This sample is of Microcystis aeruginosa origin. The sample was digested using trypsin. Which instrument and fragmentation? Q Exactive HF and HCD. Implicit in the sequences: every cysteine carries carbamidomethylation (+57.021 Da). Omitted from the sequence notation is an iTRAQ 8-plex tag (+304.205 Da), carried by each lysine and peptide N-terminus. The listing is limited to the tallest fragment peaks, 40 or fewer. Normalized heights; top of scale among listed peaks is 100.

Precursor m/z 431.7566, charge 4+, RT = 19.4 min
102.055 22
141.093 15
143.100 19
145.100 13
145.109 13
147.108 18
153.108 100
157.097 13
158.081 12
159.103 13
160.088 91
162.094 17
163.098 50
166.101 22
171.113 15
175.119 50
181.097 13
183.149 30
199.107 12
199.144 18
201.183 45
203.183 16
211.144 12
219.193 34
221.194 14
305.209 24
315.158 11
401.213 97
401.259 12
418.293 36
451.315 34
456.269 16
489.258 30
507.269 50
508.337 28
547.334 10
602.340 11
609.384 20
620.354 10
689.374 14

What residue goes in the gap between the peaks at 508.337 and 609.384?
The peaks are 101.047 apart, matching threonine (T) with residue mass 101.048.

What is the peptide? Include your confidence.
- SDISPTPLTGK (confidence 99%)

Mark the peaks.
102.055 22 ?
141.093 15 ?
143.100 19 ?
145.100 13 ?
145.109 13 ?
147.108 18 ?
153.108 100 ?
157.097 13 ?
158.081 12 ?
159.103 13 ?
160.088 91 ?
162.094 17 ?
163.098 50 ?
166.101 22 ?
171.113 15 ?
175.119 50 ?
181.097 13 ?
183.149 30 ?
199.107 12 ?
199.144 18 ?
201.183 45 ?
203.183 16 ?
211.144 12 ?
219.193 34 ?
221.194 14 ?
305.209 24 tag ion
315.158 11 ?
401.213 97 ?
401.259 12 y5-H2O²⁺
418.293 36 ?
451.315 34 y1
456.269 16 ?
489.258 30 b2-H2O
507.269 50 b2
508.337 28 y2
547.334 10 ?
602.340 11 b3-H2O
609.384 20 y3
620.354 10 b3
689.374 14 b4-H2O

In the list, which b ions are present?
b2 and b3.

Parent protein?
Transcriptional regulator (MAE_13690, B0JU03), residues 2 to 12.